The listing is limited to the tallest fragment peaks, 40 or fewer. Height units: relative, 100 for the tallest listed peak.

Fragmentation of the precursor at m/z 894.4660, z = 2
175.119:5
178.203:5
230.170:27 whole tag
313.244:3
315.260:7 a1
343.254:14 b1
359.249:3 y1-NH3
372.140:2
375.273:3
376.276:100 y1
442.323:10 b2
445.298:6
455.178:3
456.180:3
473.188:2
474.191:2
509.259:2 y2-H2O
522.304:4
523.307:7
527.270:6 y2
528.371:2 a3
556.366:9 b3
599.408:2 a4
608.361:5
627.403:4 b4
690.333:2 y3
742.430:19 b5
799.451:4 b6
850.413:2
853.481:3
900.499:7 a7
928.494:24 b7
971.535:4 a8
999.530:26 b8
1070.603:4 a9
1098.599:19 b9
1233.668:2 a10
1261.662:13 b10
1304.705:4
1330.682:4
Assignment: (+229.16)-LVNADGEAVYC(+47.98)K(+229.16)
ID confidence: 0.90
Mods: a TMT 6/10/11-plex tag on the N-terminus, trioxidation on C11 and a TMT 6/10/11-plex tag on K12
Chemical formula: C71[13C]8H128N16[15N]2O26S
Theoretical neutral mass: 1786.9177 Da
Precursor error: -0.1 ppm
Backbone bonds with an ion: 11 of 11
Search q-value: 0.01
From protein: Catalase (Cat, P24270)
Protein's organism: Mus musculus
Stretches of unproven order: none

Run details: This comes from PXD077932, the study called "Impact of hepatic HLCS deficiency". This one is from Mus musculus. Sample details: run type: fraction series; material: liver; genotype: Hlcs floxed; time: 24 h fasted; tmt mix: eGFP-injected control and iCre-injected Hlcs liver knockout; fraction: 4. Enzymatic digestion was performed using trypsin. These are HCD spectra acquired on Orbitrap Fusion Lumos.